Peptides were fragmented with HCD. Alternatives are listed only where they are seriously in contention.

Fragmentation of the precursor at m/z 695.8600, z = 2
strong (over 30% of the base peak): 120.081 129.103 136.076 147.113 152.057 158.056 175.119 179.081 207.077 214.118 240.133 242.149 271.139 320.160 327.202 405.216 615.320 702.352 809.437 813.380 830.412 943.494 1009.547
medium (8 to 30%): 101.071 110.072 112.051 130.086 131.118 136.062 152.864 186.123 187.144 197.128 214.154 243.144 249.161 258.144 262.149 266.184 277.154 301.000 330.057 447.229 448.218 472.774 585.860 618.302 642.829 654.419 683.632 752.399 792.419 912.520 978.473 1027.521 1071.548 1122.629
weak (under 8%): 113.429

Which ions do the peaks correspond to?
175.12: y1
262.15: y2
447.23: y4
615.32: y6
702.35: y7
830.41: y8
943.49: y9
1071.55: y10
207.08: b1
320.16: b2
448.22: b3
813.38: y8-17
179.08: a1
214.15: LQ-28 internal
242.15: LQ internal
101.07: immonium Q
136.08: immonium Y

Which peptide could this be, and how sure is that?
[Carbamyl]-YLQIQSPAGQSR, firm, 99%